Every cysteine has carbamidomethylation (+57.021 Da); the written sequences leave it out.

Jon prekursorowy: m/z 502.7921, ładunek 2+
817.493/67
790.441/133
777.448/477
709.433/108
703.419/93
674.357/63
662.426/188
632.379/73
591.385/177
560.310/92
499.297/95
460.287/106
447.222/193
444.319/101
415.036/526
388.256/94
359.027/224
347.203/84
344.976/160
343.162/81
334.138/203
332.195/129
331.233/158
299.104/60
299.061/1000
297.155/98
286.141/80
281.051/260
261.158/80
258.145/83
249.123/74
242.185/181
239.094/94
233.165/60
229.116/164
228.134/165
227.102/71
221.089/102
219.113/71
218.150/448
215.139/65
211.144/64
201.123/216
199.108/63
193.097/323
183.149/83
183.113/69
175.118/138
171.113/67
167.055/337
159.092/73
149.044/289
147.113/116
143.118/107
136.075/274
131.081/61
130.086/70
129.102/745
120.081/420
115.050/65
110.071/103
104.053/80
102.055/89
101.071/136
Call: GGLDAFLLKA
Confidence: 0.99
Also possible: nothing close
Mods: none
Precursor mass error: -0.6 ppm
Intensity explained: 29%
From protein: Large ribosomal subunit protein bL28 (rpmB, B5ZRX6)
Position in protein: 63-72
Protein's organism: Rhizobium leguminosarum
Observed mass: 1003.570 Da
Peptide ends: one end was not made by the enzyme
Order taken from the database: K9-A10
Assignments: 218.150 y2, 331.233 y3, 444.319 y4, 591.385 y5, 662.426 y6, 777.448 y7, 115.050 b2, 228.134 b3, 343.162 b4, 674.357 b7, 201.123 y2-NH3, 286.141 int. GLD, 332.195 int. AFL, 334.138 int. DAF, 447.222 int. LDAF, 120.081 imm(F)

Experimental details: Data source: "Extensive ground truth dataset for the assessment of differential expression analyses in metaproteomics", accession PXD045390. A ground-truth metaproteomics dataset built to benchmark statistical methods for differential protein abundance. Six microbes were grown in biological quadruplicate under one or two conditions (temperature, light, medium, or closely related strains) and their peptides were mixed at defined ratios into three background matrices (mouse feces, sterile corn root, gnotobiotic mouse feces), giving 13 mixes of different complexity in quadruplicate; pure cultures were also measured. The enzyme used for digestion was trypsin. The peptide ions were fragmented by HCD; the mass spectrometer was Orbitrap Exploris 480.